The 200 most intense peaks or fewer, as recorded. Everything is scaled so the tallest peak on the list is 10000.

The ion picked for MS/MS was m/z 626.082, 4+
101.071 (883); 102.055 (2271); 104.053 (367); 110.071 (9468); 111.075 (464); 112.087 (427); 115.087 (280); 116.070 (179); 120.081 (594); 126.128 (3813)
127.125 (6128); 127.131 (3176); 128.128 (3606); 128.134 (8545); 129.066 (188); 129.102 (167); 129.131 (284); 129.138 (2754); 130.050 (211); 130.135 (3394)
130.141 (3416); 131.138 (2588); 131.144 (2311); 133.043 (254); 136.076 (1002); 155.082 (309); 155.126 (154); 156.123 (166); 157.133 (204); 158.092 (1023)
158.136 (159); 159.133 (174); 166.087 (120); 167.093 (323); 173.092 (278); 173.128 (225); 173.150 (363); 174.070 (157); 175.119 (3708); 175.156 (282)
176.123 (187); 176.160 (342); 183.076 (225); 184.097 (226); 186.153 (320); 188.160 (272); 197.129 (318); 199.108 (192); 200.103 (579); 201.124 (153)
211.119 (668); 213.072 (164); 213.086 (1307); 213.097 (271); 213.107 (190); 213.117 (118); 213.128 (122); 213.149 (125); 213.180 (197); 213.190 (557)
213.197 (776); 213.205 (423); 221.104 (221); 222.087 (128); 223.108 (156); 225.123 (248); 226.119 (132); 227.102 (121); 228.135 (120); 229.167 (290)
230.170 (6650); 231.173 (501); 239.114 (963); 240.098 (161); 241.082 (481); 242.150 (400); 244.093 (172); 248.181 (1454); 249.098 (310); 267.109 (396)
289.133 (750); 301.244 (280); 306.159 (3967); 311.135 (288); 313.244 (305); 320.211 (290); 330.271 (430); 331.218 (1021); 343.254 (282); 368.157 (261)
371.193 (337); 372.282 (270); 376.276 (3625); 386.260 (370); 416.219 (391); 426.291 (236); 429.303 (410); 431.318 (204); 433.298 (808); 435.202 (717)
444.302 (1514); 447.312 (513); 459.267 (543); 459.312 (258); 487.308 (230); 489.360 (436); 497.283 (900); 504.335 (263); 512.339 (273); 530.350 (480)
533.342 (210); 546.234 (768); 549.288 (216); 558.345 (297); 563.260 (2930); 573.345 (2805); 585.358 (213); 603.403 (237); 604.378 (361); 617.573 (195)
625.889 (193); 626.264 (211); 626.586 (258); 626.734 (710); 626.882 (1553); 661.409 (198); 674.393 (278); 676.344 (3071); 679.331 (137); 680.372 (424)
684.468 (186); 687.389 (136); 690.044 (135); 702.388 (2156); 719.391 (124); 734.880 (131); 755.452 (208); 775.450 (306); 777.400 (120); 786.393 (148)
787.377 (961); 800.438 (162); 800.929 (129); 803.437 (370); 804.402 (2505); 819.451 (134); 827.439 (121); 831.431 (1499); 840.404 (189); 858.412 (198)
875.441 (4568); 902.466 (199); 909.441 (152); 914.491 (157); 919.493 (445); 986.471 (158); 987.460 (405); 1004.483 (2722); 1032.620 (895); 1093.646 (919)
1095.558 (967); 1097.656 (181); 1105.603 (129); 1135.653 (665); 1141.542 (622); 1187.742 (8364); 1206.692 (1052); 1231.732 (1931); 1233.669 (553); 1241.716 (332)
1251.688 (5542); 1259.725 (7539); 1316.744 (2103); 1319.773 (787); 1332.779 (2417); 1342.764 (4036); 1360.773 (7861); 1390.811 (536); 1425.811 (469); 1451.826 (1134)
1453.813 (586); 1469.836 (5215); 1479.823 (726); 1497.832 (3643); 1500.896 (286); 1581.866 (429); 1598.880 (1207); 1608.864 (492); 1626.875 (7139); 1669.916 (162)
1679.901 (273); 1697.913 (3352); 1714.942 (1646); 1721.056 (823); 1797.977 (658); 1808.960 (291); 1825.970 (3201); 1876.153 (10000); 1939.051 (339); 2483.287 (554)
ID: (tmt)-TLEEEAK(tmt)THEAQIQEMR [0.99]
Calculated monoisotopic mass: 2500.2997 Da
Bond coverage: 16 of 16
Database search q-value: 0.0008
Protein: Myosin-9 (MYH9, P35579)
Residues: 1175-1191
Observed mass: 2500.299 Da
Assignments: 101.071 [immonium Q]; 102.055 [immonium E]; 104.053 [immonium M]; 110.071 [immonium H]; 111.075 [immonium H 13C]; 112.087 [immonium R-NH3]; 126.128 [reporter]; 127.125 [reporter]; 127.131 [reporter]; 128.128 [reporter]; 128.134 [reporter]; 129.131 [reporter]; 129.138 [reporter]; 130.135 [reporter]; 130.141 [reporter]; 131.138 [reporter]; 131.144 [reporter]; 158.092 [y1-NH3+]; 175.119 [y1+]; 176.123 [y1+ 13C]; 200.103 [int(AQ)]; 211.119 [int(TH-CO)]; 221.104 [int(TH-H2O)]; 230.170 [cleaved tag]; 231.173 [cleaved tag 13C]; 239.114 [int(TH)]; 242.150 [int(QI)]; 249.098 [int(HE-H2O)]; 267.109 [int(HE)]; 289.133 [y2-NH3+]; 306.159 [y2+]; 331.218 [b1+]; 368.157 [int(THE)]; 371.193 [int(IQE)]; 426.291 [b2-H2O+]; 429.303 [int(AK(tmt))]; 431.318 [int(K(tmt)T-CO)]; 435.202 [y3+]; 444.302 [b2+]; 459.312 [int(K(tmt)T)]; 512.339 [int(AK(tmt)T-H2O)]; 530.350 [int(AK(tmt)T)]; 546.234 [y4-NH3+]; 558.345 [int(EAK(tmt))]; 563.260 [y4+]; 573.345 [b3+]; 674.393 [a4+]; 676.344 [y5+]; 687.389 [int(EEAK(tmt))]; 702.388 [b4+]; 786.393 [y6-H2O+]; 787.377 [y6-NH3+]; 803.437 [a5+]; 804.402 [y6+]; 827.439 [y12-NH3++]; 831.431 [b5+]; 858.412 [y7-NH3+]; 875.441 [y7+]; 902.466 [b6+]; 986.471 [y8-H2O+]; 987.460 [y8-NH3+]; 1004.483 [y8+]; 1141.542 [y9+]; 1231.732 [a7+]; 1241.716 [b7-H2O+]; 1259.725 [b7+]; 1332.779 [a8+]; 1342.764 [b8-H2O+]; 1360.773 [b8+]; 1469.836 [a9+]; 1479.823 [b9-H2O+]; 1497.832 [b9+]; 1598.880 [a10+]; 1608.864 [b10-H2O+]; 1626.875 [b10+]; 1669.916 [a11+]; 1679.901 [b11-H2O+]; 1697.913 [b11+]; 1797.977 [a12+]; 1825.970 [b12+]; 1939.051 [b13+]

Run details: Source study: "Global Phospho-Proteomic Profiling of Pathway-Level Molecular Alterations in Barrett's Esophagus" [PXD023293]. Organism of origin: Homo sapiens. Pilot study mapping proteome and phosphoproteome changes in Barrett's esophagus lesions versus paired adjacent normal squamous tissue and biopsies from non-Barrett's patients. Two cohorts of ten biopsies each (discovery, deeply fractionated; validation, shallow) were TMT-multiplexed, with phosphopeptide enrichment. The sample: material: esophageal biopsy; multiplexed: Barrett's esophagus, paired adjacent normal and non-Barrett's control biopsies. The proteins underwent trypsin digestion. Acquired on Q Exactive HF-X. Fragment m/z values are singly charged equivalents where a charge could be assigned, and as recorded otherwise.